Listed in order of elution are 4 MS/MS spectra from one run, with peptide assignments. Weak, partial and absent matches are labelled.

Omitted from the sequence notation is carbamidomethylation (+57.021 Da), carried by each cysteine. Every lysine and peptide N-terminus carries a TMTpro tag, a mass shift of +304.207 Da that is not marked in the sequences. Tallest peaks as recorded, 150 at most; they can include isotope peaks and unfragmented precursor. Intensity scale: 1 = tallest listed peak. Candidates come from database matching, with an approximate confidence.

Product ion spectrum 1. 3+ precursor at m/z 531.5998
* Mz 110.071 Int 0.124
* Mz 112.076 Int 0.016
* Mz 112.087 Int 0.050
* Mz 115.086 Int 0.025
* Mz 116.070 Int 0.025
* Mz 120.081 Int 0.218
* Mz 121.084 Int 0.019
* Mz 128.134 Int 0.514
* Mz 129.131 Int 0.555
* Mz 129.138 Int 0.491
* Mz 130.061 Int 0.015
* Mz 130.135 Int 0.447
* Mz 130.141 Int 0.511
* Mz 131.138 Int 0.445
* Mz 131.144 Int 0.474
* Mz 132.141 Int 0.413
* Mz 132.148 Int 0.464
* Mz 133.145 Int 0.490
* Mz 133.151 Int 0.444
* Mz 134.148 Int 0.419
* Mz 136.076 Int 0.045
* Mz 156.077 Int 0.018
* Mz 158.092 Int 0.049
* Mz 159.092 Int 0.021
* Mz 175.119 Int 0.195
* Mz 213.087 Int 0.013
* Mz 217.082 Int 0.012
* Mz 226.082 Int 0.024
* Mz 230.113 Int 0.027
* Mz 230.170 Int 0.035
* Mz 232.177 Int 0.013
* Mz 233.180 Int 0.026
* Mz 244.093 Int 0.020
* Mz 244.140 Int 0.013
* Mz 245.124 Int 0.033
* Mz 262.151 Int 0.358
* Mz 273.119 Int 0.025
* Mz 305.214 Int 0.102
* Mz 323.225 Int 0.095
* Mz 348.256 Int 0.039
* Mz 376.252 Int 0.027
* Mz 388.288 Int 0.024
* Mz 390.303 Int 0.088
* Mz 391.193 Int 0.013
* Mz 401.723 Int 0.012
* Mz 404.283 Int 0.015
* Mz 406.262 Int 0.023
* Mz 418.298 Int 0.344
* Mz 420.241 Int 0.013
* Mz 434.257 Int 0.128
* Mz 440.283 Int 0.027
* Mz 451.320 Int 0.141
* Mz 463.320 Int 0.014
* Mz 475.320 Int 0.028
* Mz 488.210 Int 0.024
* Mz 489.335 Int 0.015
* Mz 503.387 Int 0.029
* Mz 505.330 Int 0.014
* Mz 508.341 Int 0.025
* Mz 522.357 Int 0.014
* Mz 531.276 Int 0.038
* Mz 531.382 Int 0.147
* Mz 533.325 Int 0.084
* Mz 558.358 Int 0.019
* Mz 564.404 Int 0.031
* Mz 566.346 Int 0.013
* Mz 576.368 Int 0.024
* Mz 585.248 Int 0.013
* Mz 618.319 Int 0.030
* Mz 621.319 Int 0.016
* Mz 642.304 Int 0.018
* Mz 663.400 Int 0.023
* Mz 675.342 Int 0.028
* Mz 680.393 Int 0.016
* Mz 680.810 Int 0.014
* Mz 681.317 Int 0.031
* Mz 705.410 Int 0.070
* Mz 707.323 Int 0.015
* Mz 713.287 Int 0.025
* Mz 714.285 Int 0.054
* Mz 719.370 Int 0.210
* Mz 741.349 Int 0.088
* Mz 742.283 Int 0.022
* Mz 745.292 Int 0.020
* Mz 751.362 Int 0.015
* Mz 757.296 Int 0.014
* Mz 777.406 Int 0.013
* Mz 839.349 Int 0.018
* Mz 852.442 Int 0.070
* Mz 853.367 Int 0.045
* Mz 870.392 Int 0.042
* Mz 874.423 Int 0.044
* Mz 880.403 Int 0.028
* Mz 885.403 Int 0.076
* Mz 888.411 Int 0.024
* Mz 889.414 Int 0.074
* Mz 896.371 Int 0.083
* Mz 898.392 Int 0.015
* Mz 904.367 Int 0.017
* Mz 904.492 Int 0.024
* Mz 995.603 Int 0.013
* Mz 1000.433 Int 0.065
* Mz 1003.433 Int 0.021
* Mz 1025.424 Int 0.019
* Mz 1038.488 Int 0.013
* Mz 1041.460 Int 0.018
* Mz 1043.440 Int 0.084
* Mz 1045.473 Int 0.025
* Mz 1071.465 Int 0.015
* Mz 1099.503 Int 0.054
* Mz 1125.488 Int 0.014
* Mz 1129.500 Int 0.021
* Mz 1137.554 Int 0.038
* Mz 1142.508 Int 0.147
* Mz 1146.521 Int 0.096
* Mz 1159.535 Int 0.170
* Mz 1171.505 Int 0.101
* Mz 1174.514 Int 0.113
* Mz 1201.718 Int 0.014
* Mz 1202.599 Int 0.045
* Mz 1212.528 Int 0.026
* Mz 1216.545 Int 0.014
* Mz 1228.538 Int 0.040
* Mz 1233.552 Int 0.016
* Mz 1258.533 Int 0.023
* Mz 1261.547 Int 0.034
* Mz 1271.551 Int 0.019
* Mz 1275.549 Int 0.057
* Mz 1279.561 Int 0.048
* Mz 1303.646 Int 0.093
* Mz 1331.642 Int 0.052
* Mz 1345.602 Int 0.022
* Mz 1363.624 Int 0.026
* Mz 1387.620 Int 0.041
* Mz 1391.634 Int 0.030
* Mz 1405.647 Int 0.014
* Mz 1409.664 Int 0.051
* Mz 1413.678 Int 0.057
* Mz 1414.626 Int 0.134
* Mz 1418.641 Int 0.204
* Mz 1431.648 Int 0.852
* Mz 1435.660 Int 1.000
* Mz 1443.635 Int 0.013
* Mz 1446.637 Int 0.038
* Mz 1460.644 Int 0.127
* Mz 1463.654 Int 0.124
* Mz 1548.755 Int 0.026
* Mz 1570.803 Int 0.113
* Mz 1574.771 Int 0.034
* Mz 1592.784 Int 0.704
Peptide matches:
* EVFGDTLNESR and a sodium ion in place of a proton (+21.982 Da), position not fixed by the fragments [90%]
Peak assignments: 175.12 y1 +R; 262.15 y2 +S; 391.19 y3 +E; 618.32 y5 +LN; 719.37 y6 +T; 1159.54 y10; 434.26 b1 +E; 533.33 b2 +V; 680.39 b3 +F; 874.42 b5 +GD[Cation:Na]; 1202.60 b8 +TLN; 1331.64 b9 +E; 158.09 y1-NH3; 244.14 y2-H2O; 245.12 y2-NH3; 488.21 y4-NH3; 839.35 y7-NH3; 896.37 y8-NH3; 1043.44 y9-NH3; 1142.51 y10-NH3; 406.26 a1; 505.33 a2; 1303.65 a9; 1592.78 prec; 112.09 imm R-NH3; 120.08 imm F; 305.21 cleaved tag; 128.13 reporter ion; 129.13 reporter ion; 129.14 reporter ion; 130.14 reporter ion; 130.14 reporter ion; 131.14 reporter ion; 131.14 reporter ion; 132.14 reporter ion; 132.15 reporter ion; 133.15 reporter ion; 133.15 reporter ion; 134.15 reporter ion; 121.08 imm F isotope

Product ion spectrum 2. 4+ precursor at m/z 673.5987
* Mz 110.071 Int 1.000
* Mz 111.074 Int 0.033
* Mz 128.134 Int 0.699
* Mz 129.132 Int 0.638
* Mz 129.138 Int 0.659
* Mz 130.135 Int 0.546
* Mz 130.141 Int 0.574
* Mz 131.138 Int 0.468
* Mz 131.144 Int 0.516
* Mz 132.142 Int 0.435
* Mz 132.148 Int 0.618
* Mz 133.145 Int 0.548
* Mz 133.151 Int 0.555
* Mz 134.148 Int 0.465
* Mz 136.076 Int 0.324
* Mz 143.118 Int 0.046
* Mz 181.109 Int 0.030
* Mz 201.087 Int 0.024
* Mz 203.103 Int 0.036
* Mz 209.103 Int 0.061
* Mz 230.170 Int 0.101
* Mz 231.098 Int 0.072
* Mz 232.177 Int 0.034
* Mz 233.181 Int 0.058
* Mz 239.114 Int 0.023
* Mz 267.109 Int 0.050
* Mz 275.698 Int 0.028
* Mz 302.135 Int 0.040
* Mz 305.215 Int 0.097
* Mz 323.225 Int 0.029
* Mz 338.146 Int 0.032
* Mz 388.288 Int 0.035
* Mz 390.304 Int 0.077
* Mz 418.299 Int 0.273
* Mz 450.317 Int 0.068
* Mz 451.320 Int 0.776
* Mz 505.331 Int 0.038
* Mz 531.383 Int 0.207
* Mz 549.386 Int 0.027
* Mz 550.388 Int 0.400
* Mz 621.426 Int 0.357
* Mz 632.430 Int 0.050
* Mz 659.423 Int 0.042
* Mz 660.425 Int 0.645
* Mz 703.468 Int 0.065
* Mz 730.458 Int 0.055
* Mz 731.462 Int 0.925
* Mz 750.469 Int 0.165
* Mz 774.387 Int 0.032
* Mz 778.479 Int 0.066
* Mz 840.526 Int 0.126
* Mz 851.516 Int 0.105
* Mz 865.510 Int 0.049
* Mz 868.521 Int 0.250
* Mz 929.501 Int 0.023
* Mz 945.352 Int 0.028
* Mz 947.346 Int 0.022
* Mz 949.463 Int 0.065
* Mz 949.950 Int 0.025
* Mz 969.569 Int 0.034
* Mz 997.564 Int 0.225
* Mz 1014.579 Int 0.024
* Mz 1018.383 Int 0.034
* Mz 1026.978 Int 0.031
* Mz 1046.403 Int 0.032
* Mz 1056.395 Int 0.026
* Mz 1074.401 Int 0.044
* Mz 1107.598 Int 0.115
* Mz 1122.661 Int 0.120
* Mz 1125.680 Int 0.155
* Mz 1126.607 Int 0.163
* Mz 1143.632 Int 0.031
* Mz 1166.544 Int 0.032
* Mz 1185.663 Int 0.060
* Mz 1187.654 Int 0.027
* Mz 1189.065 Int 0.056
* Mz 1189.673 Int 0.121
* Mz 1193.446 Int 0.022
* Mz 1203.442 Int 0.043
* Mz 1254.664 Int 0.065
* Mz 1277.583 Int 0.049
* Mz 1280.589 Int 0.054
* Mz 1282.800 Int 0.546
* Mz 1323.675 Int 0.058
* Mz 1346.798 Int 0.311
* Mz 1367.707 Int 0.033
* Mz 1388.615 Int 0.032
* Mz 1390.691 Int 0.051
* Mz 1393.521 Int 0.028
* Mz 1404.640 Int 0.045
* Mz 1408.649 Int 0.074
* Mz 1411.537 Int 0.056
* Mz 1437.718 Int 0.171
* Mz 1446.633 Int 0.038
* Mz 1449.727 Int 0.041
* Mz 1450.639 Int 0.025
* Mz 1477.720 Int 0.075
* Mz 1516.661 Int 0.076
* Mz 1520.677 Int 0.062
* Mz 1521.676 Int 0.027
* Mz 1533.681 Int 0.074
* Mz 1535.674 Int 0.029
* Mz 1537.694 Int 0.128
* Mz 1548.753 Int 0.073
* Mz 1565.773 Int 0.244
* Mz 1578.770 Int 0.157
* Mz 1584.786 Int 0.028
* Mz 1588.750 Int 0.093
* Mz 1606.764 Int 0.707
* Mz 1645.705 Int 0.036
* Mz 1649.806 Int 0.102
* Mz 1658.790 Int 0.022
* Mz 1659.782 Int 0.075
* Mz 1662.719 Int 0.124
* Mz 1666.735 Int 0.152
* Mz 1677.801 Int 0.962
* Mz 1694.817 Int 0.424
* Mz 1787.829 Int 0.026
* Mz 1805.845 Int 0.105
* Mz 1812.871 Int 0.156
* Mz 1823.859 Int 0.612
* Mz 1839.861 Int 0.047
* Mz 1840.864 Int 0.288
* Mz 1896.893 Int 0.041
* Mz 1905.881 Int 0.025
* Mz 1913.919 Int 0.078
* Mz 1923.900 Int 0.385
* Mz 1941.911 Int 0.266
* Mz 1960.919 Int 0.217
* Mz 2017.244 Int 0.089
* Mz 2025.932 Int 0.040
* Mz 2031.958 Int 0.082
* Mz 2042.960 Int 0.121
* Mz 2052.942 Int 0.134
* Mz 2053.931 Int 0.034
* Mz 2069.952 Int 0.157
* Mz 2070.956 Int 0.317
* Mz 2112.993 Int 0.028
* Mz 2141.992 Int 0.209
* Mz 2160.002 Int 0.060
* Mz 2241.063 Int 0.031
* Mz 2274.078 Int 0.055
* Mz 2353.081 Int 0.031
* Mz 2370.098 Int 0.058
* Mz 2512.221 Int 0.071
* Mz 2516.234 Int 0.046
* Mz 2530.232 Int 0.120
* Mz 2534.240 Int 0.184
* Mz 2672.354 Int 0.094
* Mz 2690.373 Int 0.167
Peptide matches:
* LLEAHEEQNSEAYTEAVK + a sodium ion in place of a proton (+21.982 Da) (site open) [90%]
From protein: Beta-soluble NSF attachment protein (Napb, P85969); Taxon: Rattus norvegicus
Peak assignments: 451.32 y1 +K; 550.39 y2 +V; 275.70 y2^2+; 621.43 y3 +A; 750.47 y4 +E; 851.52 y5 +T; 1014.58 y6 +Y; 1323.68 y9 +SE[Cation:Na]A; 1437.72 y10 +N; 1565.77 y11 +Q; 1694.82 y12 +E; 1823.86 y13 +E; 1960.92 y14 +H; 2031.96 y15 +A; 2274.08 y17 +LE; 418.30 b1 +L; 531.38 b2 +L; 660.43 b3 +E; 731.46 b4 +A; 868.52 b5 +H; 997.56 b6 +E; 1126.61 b7 +E; 1254.66 b8 +Q; 1606.76 b11 +NSE[Cation:Na]; 1677.80 b12 +A; 1840.86 b13 +Y; 1941.91 b14 +T; 2070.96 b15 +E; 2141.99 b16 +A; 2241.06 b17 +V; 1548.75 y11-NH3; 774.39 y11-H2O^2+; 1805.85 y13-H2O; 1588.75 b11-H2O; 1659.78 b12-H2O; 1923.90 b14-H2O; 2052.94 b15-H2O; 1026.98 b15-H2O^2+; 390.30 a1; 632.43 a3; 703.47 a4; 840.53 a5; 969.57 a6; 1578.77 a11; 1649.81 a12; 1812.87 a13; 1913.92 a14; 2042.96 a15; 181.11 int(AH-CO); 201.09 int(EA); 203.10 int(TE-CO); 209.10 int(AH); 231.10 int(TE); 239.11 int(HE-CO); 267.11 int(HE); 302.14 int(TEA); 338.15 int(EAH); 110.07 imm H; 136.08 imm Y; 305.22 cleaved tag; 128.13 reporter ion; 129.13 reporter ion; 129.14 reporter ion; 130.14 reporter ion; 130.14 reporter ion; 131.14 reporter ion; 131.14 reporter ion; 132.14 reporter ion; 132.15 reporter ion; 133.15 reporter ion; 133.15 reporter ion; 134.15 reporter ion; 111.07 imm H isotope; 2053.93 b15-H2O isotope

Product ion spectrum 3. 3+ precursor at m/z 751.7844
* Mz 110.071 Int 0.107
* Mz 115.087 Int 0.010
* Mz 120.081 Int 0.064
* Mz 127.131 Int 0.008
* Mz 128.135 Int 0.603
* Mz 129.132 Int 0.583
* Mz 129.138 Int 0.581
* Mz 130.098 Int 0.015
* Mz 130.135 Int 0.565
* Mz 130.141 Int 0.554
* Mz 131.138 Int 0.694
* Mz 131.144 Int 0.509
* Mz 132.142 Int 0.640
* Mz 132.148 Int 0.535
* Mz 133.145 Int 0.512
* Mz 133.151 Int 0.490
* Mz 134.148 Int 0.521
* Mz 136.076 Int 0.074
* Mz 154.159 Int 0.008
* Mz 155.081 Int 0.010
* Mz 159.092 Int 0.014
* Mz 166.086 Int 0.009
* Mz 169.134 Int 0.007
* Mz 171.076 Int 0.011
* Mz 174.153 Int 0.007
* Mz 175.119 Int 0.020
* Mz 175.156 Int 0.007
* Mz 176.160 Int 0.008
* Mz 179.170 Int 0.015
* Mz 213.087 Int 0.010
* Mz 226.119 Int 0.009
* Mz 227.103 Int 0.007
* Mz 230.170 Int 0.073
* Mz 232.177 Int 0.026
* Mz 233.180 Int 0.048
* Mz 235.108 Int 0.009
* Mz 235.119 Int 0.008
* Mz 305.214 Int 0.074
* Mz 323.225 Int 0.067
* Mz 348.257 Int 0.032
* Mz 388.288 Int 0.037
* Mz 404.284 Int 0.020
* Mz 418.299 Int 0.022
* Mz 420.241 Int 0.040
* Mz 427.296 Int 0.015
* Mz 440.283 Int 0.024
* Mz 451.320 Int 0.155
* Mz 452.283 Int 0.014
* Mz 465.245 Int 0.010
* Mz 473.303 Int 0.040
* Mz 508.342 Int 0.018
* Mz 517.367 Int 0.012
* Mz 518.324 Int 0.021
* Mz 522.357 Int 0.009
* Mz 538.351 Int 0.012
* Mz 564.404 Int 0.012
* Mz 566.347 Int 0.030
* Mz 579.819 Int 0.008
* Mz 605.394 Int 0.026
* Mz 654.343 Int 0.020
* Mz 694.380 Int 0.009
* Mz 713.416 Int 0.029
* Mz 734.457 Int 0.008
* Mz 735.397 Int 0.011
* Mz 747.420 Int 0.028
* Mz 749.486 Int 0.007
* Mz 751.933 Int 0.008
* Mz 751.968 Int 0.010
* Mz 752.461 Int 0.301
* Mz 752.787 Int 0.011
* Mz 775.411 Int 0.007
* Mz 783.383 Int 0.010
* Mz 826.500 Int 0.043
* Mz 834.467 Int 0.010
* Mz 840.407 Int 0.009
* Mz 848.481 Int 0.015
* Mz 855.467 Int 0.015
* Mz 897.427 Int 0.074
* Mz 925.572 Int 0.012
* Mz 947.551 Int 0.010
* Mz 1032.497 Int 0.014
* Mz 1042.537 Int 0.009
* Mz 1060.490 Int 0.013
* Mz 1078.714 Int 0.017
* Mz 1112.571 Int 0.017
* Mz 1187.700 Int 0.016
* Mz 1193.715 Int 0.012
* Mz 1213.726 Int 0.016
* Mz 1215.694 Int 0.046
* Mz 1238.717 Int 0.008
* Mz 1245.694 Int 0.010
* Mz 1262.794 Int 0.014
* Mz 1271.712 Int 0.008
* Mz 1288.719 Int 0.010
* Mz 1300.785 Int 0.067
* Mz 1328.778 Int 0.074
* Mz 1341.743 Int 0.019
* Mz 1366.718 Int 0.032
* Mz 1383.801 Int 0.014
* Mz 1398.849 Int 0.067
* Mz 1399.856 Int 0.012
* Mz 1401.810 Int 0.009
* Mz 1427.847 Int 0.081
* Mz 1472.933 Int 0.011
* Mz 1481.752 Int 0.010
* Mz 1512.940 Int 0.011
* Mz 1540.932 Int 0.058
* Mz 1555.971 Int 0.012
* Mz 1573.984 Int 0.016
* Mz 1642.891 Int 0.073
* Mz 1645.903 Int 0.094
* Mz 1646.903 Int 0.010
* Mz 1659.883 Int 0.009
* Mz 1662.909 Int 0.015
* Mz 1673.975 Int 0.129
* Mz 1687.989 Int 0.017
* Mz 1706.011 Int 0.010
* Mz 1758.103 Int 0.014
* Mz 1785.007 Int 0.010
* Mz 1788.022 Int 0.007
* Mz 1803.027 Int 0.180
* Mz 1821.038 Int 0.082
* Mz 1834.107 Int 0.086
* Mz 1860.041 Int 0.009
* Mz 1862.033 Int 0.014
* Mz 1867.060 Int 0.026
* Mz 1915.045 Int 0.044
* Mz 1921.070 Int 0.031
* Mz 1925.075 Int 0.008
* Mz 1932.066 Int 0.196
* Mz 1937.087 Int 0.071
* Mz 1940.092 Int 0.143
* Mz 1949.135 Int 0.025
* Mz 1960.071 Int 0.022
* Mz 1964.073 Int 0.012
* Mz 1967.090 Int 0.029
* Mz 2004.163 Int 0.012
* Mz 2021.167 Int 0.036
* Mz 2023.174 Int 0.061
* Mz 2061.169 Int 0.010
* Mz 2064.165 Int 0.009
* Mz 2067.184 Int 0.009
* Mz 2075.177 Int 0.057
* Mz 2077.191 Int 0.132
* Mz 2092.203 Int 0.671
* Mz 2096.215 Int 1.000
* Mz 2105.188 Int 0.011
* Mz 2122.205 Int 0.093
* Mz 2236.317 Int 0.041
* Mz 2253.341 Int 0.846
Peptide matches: none found

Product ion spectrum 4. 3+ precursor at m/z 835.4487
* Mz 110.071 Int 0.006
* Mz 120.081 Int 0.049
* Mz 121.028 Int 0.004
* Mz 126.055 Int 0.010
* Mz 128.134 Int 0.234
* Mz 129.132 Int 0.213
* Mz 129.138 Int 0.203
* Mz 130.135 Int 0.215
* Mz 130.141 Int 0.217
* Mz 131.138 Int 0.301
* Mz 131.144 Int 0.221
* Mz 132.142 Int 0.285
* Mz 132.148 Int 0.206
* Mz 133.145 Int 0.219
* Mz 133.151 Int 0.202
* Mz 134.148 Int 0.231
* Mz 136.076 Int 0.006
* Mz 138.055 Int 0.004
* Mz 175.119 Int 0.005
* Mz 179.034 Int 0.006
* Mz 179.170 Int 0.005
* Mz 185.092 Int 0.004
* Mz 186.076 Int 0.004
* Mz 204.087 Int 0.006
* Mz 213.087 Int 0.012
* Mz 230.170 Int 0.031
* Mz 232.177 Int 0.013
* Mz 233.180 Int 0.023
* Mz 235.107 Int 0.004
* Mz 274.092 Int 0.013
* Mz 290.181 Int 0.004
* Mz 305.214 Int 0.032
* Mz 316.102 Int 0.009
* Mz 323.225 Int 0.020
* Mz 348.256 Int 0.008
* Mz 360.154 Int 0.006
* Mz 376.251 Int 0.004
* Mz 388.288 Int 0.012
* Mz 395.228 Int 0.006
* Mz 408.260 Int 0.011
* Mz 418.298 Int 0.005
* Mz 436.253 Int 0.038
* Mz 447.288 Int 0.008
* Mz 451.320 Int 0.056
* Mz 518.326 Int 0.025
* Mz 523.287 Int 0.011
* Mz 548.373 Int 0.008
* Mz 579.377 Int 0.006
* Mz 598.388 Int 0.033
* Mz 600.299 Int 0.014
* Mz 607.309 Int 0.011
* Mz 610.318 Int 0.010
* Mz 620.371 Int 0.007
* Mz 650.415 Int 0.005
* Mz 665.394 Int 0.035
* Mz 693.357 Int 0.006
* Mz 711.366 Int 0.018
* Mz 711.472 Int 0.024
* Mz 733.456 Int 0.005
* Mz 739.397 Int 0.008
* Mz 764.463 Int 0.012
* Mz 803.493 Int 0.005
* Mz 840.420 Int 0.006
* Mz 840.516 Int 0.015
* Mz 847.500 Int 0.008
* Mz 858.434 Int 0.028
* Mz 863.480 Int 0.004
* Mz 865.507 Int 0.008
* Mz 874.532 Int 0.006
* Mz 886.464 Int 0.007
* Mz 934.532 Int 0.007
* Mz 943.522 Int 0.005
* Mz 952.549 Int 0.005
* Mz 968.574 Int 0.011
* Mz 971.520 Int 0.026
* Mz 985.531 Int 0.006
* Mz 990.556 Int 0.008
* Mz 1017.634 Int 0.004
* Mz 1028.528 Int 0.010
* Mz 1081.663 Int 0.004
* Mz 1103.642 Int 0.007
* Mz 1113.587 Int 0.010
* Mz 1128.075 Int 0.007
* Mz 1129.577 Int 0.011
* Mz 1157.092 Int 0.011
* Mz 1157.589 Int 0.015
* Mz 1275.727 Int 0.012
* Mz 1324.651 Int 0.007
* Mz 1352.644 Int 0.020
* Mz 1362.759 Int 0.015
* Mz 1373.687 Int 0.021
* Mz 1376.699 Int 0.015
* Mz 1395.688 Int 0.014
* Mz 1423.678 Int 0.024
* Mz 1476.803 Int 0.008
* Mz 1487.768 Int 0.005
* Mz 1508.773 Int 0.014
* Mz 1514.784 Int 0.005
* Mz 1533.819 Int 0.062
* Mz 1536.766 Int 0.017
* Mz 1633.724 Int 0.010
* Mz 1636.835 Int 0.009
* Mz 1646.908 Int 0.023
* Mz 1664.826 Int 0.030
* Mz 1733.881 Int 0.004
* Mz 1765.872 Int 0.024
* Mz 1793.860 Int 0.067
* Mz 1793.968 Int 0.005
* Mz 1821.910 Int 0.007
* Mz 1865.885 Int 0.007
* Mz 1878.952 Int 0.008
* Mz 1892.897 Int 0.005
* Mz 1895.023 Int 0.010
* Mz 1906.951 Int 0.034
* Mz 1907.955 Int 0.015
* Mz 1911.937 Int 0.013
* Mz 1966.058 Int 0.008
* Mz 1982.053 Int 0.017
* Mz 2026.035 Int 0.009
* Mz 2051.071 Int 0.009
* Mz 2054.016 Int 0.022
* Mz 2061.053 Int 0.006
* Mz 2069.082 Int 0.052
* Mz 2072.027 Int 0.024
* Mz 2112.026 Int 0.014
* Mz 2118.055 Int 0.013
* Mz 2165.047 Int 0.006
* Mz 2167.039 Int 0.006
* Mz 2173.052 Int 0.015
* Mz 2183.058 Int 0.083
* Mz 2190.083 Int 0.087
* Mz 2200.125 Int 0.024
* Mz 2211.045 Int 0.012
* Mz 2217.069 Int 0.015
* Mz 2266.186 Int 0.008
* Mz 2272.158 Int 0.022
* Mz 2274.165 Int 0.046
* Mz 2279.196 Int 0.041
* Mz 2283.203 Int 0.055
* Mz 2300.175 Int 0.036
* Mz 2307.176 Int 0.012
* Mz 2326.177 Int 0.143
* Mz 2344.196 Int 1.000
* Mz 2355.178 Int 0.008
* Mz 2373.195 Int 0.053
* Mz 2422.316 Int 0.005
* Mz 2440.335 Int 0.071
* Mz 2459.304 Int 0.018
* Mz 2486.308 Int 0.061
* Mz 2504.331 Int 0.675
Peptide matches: unassigned

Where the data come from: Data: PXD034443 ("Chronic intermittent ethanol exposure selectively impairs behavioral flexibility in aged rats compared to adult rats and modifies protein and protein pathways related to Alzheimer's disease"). The sample was taken from Rattus norvegicus. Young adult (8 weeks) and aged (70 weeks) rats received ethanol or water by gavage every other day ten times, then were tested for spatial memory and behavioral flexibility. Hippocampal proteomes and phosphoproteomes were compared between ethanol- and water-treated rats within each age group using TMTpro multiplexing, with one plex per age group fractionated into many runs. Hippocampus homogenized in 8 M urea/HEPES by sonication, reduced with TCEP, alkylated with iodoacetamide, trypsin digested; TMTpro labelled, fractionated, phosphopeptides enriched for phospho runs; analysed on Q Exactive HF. Sample details: material: hippocampus; time: aged (70 weeks old at start); tmt mix: ethanol gavage and water gavage rats; fraction: 16. Protease for the digest: trypsin. Spectra from Q Exactive HF.